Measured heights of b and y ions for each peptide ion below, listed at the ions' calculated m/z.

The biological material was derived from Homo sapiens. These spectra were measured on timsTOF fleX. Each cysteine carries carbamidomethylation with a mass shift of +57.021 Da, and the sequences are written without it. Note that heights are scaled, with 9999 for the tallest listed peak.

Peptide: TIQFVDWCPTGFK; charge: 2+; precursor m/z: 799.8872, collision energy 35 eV
215.139 1413 = b(2)
294.181 1261 = y(2)
343.198 2282 = b(3)
351.203 2693 = y(3)
452.250 1346 = y(4)
490.266 3408 = b(4)
549.303 7001 = y(5)
589.334 2724 = b(5)
704.361 2265 = b(6)
709.334 9999 = y(6)
890.441 2641 = b(7)
895.413 6386 = y(7)
1010.440 8637 = y(8)
1050.471 460 = b(8)
1109.508 1857 = y(9)
1256.577 2163 = y(10)
1384.635 2163 = y(11)

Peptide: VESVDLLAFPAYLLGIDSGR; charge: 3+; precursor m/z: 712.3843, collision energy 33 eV
229.118 2795 = b(2)
316.150 1776 = b(3)
319.172 855 = y(3)
434.199 2203 = y(4)
530.246 1415 = b(5)
547.283 5327 = y(5)
581.317 3618 = y(11)^2+
604.305 5063 = y(6)
643.330 1514 = b(6)
654.851 2927 = y(12)^2+
717.389 9999 = y(7)
756.414 2927 = b(7)
827.451 2073 = b(8)
830.473 822 = y(8)
974.519 724 = b(9)
1064.573 1644 = y(10)
1142.609 2335 = b(11)
1161.626 1974 = y(11)
1305.672 1546 = b(12)
1308.695 1611 = y(12)
1418.757 1053 = b(13)

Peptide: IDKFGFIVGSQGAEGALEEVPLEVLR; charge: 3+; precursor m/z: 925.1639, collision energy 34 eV
288.203 5034 = y(2)
387.271 2137 = y(3)
629.398 4758 = y(5)
708.372 1655 = b(6)
725.372 7240 = b(14)^2+
726.451 9999 = y(6)
789.402 6825 = b(16)^2+
825.519 3930 = y(7)
845.944 3310 = b(17)^2+
855.457 3654 = y(16)^2+
898.973 6000 = y(17)^2+
910.465 8691 = b(18)^2+
920.524 1723 = b(8)
927.484 3930 = y(18)^2+
954.562 6967 = y(8)
974.986 4414 = b(19)^2+
1024.520 7446 = b(20)^2+
1073.047 5932 = b(21)^2+
1083.604 5380 = y(9)
1267.726 828 = y(11)

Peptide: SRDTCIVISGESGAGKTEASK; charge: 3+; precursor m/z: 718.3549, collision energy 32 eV
305.182 9823 = y(3)
434.225 5566 = y(4)
604.791 9999 = y(13)^2+
609.793 7997 = b(11)^2+
620.246 3303 = b(5)
653.309 5912 = b(12)^2+
661.333 6606 = y(14)^2+
710.868 7651 = y(15)^2+
717.338 2783 = b(14)^2+
720.389 5390 = y(7)
733.330 5654 = b(6)
791.426 3913 = y(8)
832.398 8608 = b(7)
848.447 2174 = y(9)
924.941 4694 = b(18)^2+
945.482 3044 = b(8)
1032.514 4521 = b(9)
1089.536 870 = b(10)
1121.543 4870 = y(12)
1208.575 956 = y(13)

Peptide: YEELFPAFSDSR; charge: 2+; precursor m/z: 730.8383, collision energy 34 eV
293.113 2868 = b(2)
422.156 8695 = b(3)
464.210 2130 = y(4)
535.240 2261 = b(4)
611.278 2391 = y(5)
682.308 1999 = b(5)
682.315 1261 = y(6)
779.361 9999 = b(6)
779.368 8520 = y(7)
926.437 2566 = y(8)
1039.521 1261 = y(9)
1168.563 2435 = y(10)
1199.526 2261 = b(10)
1297.606 1870 = y(11)

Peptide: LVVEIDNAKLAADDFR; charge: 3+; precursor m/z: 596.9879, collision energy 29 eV
213.160 2771 = b(2)
312.228 1260 = b(3)
322.187 1712 = y(2)
437.214 2998 = y(3)
441.271 1284 = b(4)
468.251 1688 = y(8)^2+
503.769 2795 = y(9)^2+
548.324 2015 = b(10)^2+
552.241 1688 = y(4)
560.791 2494 = y(10)^2+
618.304 2568 = y(11)^2+
623.278 2015 = y(5)
669.382 1561 = b(6)
674.846 2946 = y(12)^2+
694.315 4106 = y(6)
734.388 2241 = b(14)^2+
739.368 2167 = y(13)^2+
788.902 9999 = y(14)^2+
807.400 1284 = y(7)
838.436 2695 = y(15)^2+
935.495 1637 = y(8)
982.557 1234 = b(9)
1006.532 1763 = y(9)
1095.641 1712 = b(10)
1120.575 2040 = y(10)
1235.601 529 = y(11)

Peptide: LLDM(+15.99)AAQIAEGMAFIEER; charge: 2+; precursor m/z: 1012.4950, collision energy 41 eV
546.288 9999 = y(4)
631.312 3816 = b(6)
693.357 3969 = y(5)
759.371 1832 = b(7)
764.394 5649 = y(6)
872.455 3359 = b(8)
952.456 2671 = y(8)
1072.534 3510 = b(10)
1081.498 5419 = y(9)
1129.556 1603 = b(11)
1152.535 3589 = y(10)
1260.596 3969 = b(12)
1265.620 3969 = y(11)
1478.702 763 = b(14)
1591.786 4274 = b(15)

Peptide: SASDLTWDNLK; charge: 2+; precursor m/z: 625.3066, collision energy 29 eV
361.135 7206 = b(4)
374.240 6977 = y(3)
474.219 5424 = b(5)
489.267 1008 = y(4)
575.267 3642 = b(6)
675.346 7284 = y(5)
776.394 9999 = y(6)
889.478 5039 = y(7)
1004.505 4030 = y(8)
1091.537 4729 = y(9)
1103.500 2480 = b(10)

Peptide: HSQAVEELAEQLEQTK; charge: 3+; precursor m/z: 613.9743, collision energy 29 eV
376.219 8197 = y(3)
391.177 9911 = b(7)^2+
424.194 5405 = b(4)
447.719 9457 = b(8)^2+
483.238 7836 = b(9)^2+
505.262 8739 = y(4)
523.262 7929 = b(5)
530.288 3242 = y(9)^2+
618.346 4956 = y(5)
652.305 5136 = b(6)
746.404 9999 = y(6)
781.348 9457 = b(7)
875.447 4233 = y(7)
894.432 6757 = b(8)
946.484 4775 = y(8)
965.469 1982 = b(9)
1059.568 3064 = y(9)
1188.611 2252 = y(10)

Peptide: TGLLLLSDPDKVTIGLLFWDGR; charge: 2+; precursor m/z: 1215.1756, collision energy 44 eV
272.160 7841 = b(3)
813.472 6020 = b(8)
963.505 3523 = y(8)
1404.800 5229 = y(12)
1616.880 9999 = y(14)

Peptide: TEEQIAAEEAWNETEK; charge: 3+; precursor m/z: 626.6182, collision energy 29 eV
360.140 2231 = b(3)
439.206 9999 = y(7)^2+
488.199 3056 = b(4)
506.246 4792 = y(4)
601.283 6943 = b(5)
620.289 8344 = y(5)
672.320 3471 = b(6)
743.357 6196 = b(7)
806.368 6694 = y(6)
824.378 6777 = y(14)^2+
872.400 7685 = b(8)
877.405 4711 = y(7)
1001.442 2314 = b(9)
1006.448 5288 = y(8)
1072.479 3139 = b(10)
1135.490 4050 = y(9)
1258.559 2893 = b(11)

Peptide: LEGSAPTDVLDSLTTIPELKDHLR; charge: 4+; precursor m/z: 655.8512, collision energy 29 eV
243.134 659 = b(2)
387.187 3713 = b(4)
425.262 4311 = y(3)
458.225 3354 = b(5)
504.285 6464 = y(8)^2+
540.289 4492 = y(4)
555.277 3772 = b(6)
560.827 5571 = y(9)^2+
611.351 7245 = y(10)^2+
656.325 5390 = b(7)
661.875 9999 = y(11)^2+
668.384 3952 = y(5)
718.417 7426 = y(12)^2+
761.933 7724 = y(13)^2+
771.352 5327 = b(8)
781.468 4370 = y(6)
819.446 7426 = y(14)^2+
870.420 2815 = b(9)
875.989 7846 = y(15)^2+
983.504 4790 = b(10)
1007.563 4011 = y(8)
1033.560 4851 = y(18)^2+
1082.086 3833 = y(19)^2+
1098.531 2993 = b(11)
1117.605 4550 = y(20)^2+
1322.743 1916 = y(11)

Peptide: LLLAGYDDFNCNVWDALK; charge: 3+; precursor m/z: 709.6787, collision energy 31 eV
331.234 6708 = y(3)
340.259 3816 = b(3)
411.297 4277 = b(4)
446.261 9867 = y(4)
468.318 5063 = b(5)
503.245 5854 = y(8)^2+
560.266 2961 = y(9)^2+
631.381 789 = b(6)
632.340 9999 = y(5)
691.314 4472 = y(11)^2+
731.409 4079 = y(6)
746.408 6645 = b(7)
748.827 7763 = y(12)^2+
830.359 6445 = y(13)^2+
845.452 3486 = y(7)
858.870 3420 = y(14)^2+
861.435 4802 = b(8)
894.388 9276 = y(15)^2+
950.930 6513 = y(16)^2+
1005.482 2829 = y(8)
1008.504 2763 = b(9)
1119.525 3552 = y(9)
1122.547 2171 = b(10)
1496.647 3027 = y(12)